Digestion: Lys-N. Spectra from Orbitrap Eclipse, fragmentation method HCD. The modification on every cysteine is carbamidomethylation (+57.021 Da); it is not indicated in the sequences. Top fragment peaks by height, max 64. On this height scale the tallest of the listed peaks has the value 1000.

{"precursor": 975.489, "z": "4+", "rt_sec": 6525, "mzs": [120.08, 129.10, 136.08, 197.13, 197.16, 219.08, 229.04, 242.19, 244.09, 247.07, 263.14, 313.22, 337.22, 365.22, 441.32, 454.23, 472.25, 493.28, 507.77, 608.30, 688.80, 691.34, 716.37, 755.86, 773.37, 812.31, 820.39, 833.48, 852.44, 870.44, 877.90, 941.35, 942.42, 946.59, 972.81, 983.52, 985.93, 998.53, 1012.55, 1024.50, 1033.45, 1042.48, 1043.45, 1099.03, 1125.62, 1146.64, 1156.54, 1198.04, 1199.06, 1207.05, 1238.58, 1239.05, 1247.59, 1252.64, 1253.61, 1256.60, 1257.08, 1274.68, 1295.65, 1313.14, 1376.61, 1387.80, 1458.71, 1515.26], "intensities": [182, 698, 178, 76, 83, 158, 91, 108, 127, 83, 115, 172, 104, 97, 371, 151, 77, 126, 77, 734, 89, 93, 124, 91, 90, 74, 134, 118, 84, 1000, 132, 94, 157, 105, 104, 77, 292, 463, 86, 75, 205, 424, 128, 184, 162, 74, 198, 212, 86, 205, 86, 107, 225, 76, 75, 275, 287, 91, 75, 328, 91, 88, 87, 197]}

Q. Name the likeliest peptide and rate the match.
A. KKAIPPGCGDEVEEEDESILDTVIKYLPGPLQDML
Probability: 99%

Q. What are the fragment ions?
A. y2 at 263.14, y6 at 716.37, y7 at 773.37, y8 at 870.44, y9 at 983.52, y11 at 1274.68, b2++ at 129.10, b4 at 441.32, b10 at 1024.50, b12 at 1252.64, b13++ at 691.34, b14++ at 755.86, b15++ at 820.39, b16++ at 877.90, b17++ at 942.42, b18++ at 985.93, b19++ at 1042.48, b20++ at 1099.03, b21++ at 1156.54, b22++ at 1207.05, b23++ at 1256.60, b24++ at 1313.14, b26++ at 1458.71, b26+++ at 972.81, b27++ at 1515.26, y8-H2O at 852.44, b19-H2O++ at 1033.45, b22-H2O++ at 1198.04, b23-H2O++ at 1247.59, DM-CO internal at 219.08, IK internal at 242.19, QD internal at 244.09, DM internal at 247.07, KAI internal at 313.22, IPPG internal at 365.22, PLQD internal at 454.23, PGPLQ internal at 493.28, PGPLQD internal at 608.30, imm(Y) at 136.08

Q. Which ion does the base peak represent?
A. The ion at m/z 870.44 is y8, corresponding to the last 8 residues (PGPLQDML), charge 1+.

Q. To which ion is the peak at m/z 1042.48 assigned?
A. Peak m/z 1042.48 -> b19++: the first 19 residues (KKAIPPGCGDEVEEEDESI), charge 2+.